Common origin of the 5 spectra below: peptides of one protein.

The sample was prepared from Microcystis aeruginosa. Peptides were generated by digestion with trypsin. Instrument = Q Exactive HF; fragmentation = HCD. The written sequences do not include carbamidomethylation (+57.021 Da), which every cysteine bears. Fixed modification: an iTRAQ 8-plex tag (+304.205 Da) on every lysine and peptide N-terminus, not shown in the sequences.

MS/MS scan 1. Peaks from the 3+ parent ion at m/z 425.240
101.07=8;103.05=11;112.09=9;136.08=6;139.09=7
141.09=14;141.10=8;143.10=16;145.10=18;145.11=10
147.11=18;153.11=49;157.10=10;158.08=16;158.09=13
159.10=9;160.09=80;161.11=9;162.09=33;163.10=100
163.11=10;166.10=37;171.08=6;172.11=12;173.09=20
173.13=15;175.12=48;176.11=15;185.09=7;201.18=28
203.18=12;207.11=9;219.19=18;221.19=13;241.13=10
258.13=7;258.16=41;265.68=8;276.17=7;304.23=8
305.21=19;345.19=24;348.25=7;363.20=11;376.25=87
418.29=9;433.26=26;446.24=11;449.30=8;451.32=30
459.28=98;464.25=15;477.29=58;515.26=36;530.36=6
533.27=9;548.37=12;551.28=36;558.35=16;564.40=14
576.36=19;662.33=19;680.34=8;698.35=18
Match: ATVFSTSTR
Estimated confidence: very strong, 99%
Identified fragments: R-NH3 immonium 112.09 | y1-NH3 158.09 | y1 175.12 | y2-H2O 258.16 | y2 276.17 | y3-H2O 345.19 | a1 348.25 | y3 363.20 | b1 376.25 | y4-H2O 446.24 | b2-H2O 459.28 | y4 464.25 | b2 477.29 | y5-H2O 533.27 | a3 548.37 | y5 551.28 | b3-H2O 558.35 | b3 576.36 | y6-H2O 680.34 | y6 698.35

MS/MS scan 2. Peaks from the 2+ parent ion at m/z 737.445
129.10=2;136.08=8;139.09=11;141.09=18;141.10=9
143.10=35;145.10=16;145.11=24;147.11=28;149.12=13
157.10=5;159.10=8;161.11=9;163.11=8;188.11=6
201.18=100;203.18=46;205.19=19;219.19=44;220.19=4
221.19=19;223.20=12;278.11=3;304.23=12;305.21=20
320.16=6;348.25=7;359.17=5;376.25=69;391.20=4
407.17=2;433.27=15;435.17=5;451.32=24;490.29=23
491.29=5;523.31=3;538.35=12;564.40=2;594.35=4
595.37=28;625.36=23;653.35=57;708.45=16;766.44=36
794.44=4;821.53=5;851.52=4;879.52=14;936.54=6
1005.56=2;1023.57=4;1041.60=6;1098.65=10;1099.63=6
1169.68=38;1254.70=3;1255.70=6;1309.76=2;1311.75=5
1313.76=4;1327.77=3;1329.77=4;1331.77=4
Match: AGGYILGSK
Estimated confidence: very strong, 99%
Identified fragments: Y immonium 136.08 | int(GGY) 278.11 | whole tag 305.21 | a1 348.25 | b1 376.25 | int(GGYI) 391.20 | b2 433.27 | y1 451.32 | b3 490.29 | y2 538.35 | y3 595.37 | a4 625.36 | b4 653.35 | y4 708.45 | b5 766.44 | y5 821.53 | a6 851.52 | b6 879.52 | b7 936.54 | b8-H2O 1005.56 | b8 1023.57

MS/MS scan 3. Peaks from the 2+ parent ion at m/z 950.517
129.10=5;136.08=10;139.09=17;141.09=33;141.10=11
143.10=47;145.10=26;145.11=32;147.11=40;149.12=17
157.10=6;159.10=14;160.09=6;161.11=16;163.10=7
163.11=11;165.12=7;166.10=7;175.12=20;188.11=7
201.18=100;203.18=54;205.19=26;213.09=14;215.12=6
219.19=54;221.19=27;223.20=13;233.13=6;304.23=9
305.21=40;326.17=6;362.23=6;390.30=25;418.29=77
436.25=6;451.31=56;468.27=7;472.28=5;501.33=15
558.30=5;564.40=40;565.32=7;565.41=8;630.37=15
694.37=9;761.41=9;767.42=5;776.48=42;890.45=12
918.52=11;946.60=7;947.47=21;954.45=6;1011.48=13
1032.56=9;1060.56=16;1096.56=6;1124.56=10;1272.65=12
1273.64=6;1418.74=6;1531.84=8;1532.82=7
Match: IM[Oxidation]EMEGLPDLK
Estimated confidence: very strong, 98%
Identified fragments: whole tag 305.21 | int(LPD) 326.17 | a1 390.30 | b1 418.29 | y1 451.31 | b2-CH4SO 501.33 | y2 564.40 | b2 565.32 | b3-CH4SO 630.37 | b3 694.37 | b4-CH4SO 761.41 | y4 776.48 | b5-CH4SO 890.45 | precursor-CH4SO++ 918.52 | b5 954.45 | b6 1011.48 | b7-CH4SO 1060.56 | a7 1096.56 | b7 1124.56 | y10-CH4SO 1418.74

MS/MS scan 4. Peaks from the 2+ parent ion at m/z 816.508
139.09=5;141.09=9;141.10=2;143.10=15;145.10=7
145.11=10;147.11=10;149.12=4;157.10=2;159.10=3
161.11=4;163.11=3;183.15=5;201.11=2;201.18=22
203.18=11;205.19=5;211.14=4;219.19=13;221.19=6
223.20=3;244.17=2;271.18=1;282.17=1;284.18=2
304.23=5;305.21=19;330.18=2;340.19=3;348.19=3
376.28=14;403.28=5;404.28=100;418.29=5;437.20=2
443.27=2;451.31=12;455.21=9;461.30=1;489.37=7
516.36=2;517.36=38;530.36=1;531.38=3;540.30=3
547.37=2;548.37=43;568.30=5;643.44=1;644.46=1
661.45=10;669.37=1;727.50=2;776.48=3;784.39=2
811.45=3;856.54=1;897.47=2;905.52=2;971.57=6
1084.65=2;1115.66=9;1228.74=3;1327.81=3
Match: VIPLEDLPK
Estimated confidence: very strong, 99%
Identified fragments: int(IP-CO) 183.15 | int(IP) 211.14 | whole tag 305.21 | int(PLE) 340.19 | a1 376.28 | b1 404.28 | y1 451.31 | int(PLED) 455.21 | a2 489.37 | b2 517.36 | y2-H2O 530.36 | y2 548.37 | int(PLEDL) 568.30 | y3-H2O 643.44 | y3 661.45 | b4 727.50 | y4 776.48 | b5 856.54 | y5 905.52 | b6 971.57 | b7 1084.65 | y7 1115.66 | y8 1228.74

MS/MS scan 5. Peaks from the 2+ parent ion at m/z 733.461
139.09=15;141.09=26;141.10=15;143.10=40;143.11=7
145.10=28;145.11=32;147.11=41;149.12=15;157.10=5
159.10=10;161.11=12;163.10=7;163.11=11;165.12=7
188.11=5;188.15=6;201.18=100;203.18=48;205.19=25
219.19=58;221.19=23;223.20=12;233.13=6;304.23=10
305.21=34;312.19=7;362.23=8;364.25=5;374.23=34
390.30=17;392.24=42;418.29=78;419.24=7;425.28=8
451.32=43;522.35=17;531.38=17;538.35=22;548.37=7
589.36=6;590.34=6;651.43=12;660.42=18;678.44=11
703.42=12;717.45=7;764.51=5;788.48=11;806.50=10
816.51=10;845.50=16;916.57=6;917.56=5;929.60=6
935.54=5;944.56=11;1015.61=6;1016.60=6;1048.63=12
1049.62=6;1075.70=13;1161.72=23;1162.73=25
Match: ILEGAGVAK
Estimated confidence: very strong, 99%
Identified fragments: whole tag 305.21 | a1 390.30 | b1 418.29 | y1 451.32 | y2 522.35 | b2 531.38 | b3 660.42 | y4 678.44 | b4 717.45 | b5 788.48 | y6 806.50 | b6 845.50 | a7 916.57 | y7 935.54 | b7 944.56 | b8 1015.61 | y8 1048.63

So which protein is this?
Aconitate hydratase B (MAE_61240, B0JK92).

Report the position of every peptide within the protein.
AGGYILGSK (260-268), IMEMEGLPDLK (568-578), ILEGAGVAK (713-721), ATVFSTSTR (772-780), VIPLEDLPK (848-856).

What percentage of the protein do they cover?
The peptides cover 47 of the 869 residues, i.e. 5%.